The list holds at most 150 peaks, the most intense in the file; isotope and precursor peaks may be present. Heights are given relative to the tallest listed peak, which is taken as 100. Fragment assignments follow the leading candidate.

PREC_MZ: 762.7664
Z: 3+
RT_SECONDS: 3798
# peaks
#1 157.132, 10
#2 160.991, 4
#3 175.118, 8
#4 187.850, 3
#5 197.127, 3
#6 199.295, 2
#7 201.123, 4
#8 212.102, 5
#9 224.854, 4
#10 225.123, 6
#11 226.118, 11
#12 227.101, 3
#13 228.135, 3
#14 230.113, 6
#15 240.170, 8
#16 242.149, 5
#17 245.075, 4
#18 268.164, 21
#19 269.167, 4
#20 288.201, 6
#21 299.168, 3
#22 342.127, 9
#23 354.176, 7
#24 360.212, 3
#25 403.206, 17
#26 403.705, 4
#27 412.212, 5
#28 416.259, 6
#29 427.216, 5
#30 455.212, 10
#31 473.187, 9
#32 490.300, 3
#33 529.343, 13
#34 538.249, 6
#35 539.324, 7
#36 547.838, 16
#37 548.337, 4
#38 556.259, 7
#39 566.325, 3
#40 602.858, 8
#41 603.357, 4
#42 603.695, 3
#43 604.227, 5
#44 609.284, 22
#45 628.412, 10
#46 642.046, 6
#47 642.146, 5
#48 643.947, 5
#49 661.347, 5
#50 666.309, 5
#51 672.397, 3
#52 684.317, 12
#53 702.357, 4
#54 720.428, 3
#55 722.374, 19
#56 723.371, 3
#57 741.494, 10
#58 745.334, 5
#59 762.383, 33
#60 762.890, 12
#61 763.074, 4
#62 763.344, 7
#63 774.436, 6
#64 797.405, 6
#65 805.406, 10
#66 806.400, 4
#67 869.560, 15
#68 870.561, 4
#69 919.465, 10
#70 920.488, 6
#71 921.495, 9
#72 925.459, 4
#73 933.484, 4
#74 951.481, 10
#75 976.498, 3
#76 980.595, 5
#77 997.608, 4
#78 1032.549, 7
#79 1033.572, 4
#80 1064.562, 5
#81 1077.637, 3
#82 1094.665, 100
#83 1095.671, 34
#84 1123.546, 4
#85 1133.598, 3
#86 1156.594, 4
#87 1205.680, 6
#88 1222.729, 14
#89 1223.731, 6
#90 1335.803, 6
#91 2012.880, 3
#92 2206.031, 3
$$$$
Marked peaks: 175.118 y1 | 212.102 internal TQ-H2O | 226.118 internal QP | 227.101 internal PE | 230.113 internal TQ | 240.170 a2 | 242.149 internal QI | 245.075 internal ED | 268.164 b2 | 269.167 b2 iso1 | 288.201 y2 | 342.127 internal PED | 354.176 internal QPQ | 416.259 y3 | 455.212 internal PEDI | 529.343 y4 | 539.324 y9-NH3++ | 547.838 y9++ | 548.337 y9++ iso1 | 556.259 internal PEDIT | 566.325 internal PQQLV | 609.284 b5 | 628.412 y5 | 684.317 internal PEDITQ | 722.374 b6 | 723.371 b6 iso1 | 741.494 y6 | 774.436 y13-NH3++ | 805.406 b7-H2O | 869.560 y7 | 870.561 y7 iso1 | 951.481 b8 | 980.595 y8-NH3 | 997.608 y8 | 1064.562 b9 | 1077.637 y9-NH3 | 1094.665 y9 | 1095.671 y9 iso1 | 1205.680 y10-NH3 | 1222.729 y10 | 1223.731 y10 iso1 | 1335.803 y11
Match: [Delta:H(2)C(2)]-LQPEDITQIQPQQLVLQLR (favoured)

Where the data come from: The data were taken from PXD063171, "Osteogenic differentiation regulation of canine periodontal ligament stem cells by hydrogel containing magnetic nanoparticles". The sample analysed here came from Canis lupus lupus. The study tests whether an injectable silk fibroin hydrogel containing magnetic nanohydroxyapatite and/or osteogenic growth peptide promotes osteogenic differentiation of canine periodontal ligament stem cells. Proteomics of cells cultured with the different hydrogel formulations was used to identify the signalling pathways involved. Experimental condition: material: periodontal ligament stem cells. Proteolytic enzyme: trypsin. Run on Q Exactive.